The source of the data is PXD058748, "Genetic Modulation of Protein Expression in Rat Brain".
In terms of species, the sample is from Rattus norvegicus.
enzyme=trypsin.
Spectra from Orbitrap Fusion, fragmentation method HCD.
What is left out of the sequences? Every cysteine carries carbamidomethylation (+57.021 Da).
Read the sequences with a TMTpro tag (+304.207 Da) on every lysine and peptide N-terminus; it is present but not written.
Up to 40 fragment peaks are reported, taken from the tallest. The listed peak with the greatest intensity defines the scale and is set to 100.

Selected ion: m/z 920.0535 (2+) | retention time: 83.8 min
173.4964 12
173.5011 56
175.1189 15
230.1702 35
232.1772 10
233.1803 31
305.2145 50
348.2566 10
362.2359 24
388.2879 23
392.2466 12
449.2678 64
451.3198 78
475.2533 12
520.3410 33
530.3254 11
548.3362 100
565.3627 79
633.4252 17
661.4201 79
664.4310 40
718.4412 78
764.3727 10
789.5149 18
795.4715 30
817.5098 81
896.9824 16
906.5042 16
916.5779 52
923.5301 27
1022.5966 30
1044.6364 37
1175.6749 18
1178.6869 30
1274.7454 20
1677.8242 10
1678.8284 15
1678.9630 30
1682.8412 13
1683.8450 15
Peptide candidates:
- GSVIGVVQMVNK (confidence 0.99)
Molecular formula: C69[13C]14H145N17[15N]4O22S | Mass error: -1.1 ppm | Bond coverage: 11 of 11 | Observed mass: 1838.092 Da | Order not fixed by the main ion series: none
Interpreted peaks: 305.2145 [tag ion]; 362.2359 [b1]; 449.2678 [b2]; 451.3198 [y1]; 520.3410 [a3]; 530.3254 [b3-H2O]; 548.3362 [b3]; 565.3627 [y2]; 633.4252 [a4]; 661.4201 [b4]; 664.4310 [y3]; 718.4412 [b5]; 789.5149 [a6]; 795.4715 [y4]; 817.5098 [b6]; 906.5042 [y5-NH3]; 916.5779 [b7]; 923.5301 [y5]; 1022.5966 [y6]; 1044.6364 [b8]; 1175.6749 [b9]; 1178.6869 [y8]; 1274.7454 [b10]